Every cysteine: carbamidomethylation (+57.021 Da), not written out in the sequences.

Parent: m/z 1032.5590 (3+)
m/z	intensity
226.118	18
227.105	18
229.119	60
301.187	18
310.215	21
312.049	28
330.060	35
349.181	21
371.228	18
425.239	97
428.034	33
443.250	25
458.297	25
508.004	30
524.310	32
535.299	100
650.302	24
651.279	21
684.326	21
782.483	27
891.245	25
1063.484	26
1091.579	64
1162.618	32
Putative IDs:
- DLITVAVEPTDSPVIAQALAGEELKPGPHK (0.60)
- anything else (0.40)
Observed mass: 3094.655 Da
Fragment ions: 535.299 y5+; 1091.579 y10+; 1162.618 y11+; 229.119 b2+; 443.250 b4+; 425.239 b4-H2O+; 524.310 b5-H2O+; 310.215 internal-PVI; 371.228 internal-ELK

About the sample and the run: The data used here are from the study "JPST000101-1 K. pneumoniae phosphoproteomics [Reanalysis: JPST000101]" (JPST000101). Source organism: Klebsiella pneumoniae. Proteolysis was carried out with trypsin. The peptides were measured on TripleTOF 5600.